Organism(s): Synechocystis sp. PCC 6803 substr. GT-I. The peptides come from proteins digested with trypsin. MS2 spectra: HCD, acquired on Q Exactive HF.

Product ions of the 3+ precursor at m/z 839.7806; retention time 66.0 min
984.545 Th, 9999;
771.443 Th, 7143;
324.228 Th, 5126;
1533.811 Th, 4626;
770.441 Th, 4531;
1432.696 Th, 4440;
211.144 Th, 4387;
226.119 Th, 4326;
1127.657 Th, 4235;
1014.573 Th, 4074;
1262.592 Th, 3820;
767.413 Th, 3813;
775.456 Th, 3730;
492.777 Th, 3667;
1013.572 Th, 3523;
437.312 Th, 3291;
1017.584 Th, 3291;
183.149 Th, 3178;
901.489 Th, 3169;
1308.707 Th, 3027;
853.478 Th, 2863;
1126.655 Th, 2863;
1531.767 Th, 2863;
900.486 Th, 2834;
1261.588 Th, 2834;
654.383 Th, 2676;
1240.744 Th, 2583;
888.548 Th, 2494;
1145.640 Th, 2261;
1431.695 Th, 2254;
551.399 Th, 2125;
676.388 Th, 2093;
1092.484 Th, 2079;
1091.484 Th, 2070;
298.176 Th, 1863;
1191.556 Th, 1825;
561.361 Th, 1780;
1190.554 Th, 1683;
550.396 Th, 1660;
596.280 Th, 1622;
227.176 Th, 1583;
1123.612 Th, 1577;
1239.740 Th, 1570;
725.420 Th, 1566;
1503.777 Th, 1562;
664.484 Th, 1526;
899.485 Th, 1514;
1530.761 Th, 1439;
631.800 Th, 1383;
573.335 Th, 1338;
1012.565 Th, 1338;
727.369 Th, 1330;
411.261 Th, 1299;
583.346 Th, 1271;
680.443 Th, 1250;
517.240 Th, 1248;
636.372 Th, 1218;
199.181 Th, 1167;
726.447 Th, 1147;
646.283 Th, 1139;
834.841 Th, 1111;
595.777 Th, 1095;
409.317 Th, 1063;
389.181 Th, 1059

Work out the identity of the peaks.
- y5+, 561.36
- y6+ +D, 676.39
- y7+ +V, 775.46
- y8+ +I, 888.55
- y9+ +E, 1017.58
- y10+ +Q, 1145.64
- y11+ +Y, 1308.71
- y13+ +PQ, 1533.81
- y13++, 767.41
- b3+ +PSL, 298.18
- b4+ +I, 411.26
- b6+ +TA, 583.35
- b7+ +A, 654.38
- b8+ +A, 725.42
- b9+ +Q, 853.48
- b7-H2O+, 636.37
- int(PQY), 389.18
- int(PQYQ), 517.24
- int(PQYQE), 646.28

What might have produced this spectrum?
1. PSLITAAAQMPQYQEIVDSTLLK (very strong, 98%)

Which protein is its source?
Transaldolase (tal, P72797), residues 37 to 59.

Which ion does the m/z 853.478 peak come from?
The ion b9+ accounts for m/z 853.478: the first 9 residues (PSLITAAAQ), charge 1+.